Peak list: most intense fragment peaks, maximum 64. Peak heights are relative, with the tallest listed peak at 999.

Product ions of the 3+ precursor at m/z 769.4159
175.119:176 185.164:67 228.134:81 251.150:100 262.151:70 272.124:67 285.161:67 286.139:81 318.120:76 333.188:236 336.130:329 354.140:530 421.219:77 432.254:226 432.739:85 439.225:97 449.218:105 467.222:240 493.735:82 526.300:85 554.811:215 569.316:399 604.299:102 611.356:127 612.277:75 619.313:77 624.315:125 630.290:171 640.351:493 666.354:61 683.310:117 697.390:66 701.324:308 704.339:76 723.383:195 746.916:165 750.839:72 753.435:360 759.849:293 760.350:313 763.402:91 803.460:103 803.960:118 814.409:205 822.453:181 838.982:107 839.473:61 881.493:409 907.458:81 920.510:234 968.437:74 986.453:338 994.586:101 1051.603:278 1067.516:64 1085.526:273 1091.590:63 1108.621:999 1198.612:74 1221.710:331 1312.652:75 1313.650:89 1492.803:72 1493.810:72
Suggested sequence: ESHIYAIGDVIGGLQLAHVASR
Assignment confidence: 99%
Runners-up: none in contention
Molecular formula: C102H164N30O31
Theoretical neutral mass: 2305.2179 Da
Mass error: +3.5 ppm
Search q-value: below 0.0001
From protein: Dihydrolipoyl dehydrogenase (BATR1942_10335, A0ABN3ZAN1)
Position in protein: 311-332
Order not shown by the fragments: E1-S2, G8-D9
Peak annotations: 175.119: y1, 228.134: internal IGG, 251.150: internal HI, 262.151: y2, 272.124: internal GDV, 285.161: y5²⁺, 286.139: internal IGD, 333.188: y3, 336.130: b3-H2O, 354.140: b3, 432.254: y4, 432.739: y8-NH3²⁺, 449.218: b4-H2O, 467.222: b4, 493.735: b9²⁺, 526.300: y10²⁺, 554.811: y11²⁺, 569.316: y5, 611.356: y12²⁺, 612.277: b5-H2O, 619.313: b12-H2O²⁺, 630.290: b5, 640.351: y6, 683.310: b6-H2O, 697.390: y20³⁺, 701.324: b6, 746.916: y15²⁺, 753.435: y7, 763.402: parent-H2O³⁺, 803.460: y16²⁺, 803.960: y16²⁺+i, 814.409: b7, 838.982: y17²⁺, 881.493: y8, 920.510: y18²⁺, 968.437: b9-H2O, 986.453: b9, 994.586: y9, 1051.603: y10, 1067.516: b10-H2O, 1085.526: b10, 1091.590: y11-NH3, 1108.621: y11, 1198.612: b11, 1221.710: y12, 1312.652: b13, 1313.650: b13+i, 1492.803: y15, 1493.810: y15+i

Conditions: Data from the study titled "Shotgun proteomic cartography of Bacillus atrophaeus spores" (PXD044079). The sample was sourced from Bacillus atrophaeus ATCC 9372. Sample conditions: strain: ATCC 9372; material: spores; extract: SDS-PAGE single band, trypsin digest. The digest was prepared with trypsin. Instrument used: Q Exactive HF.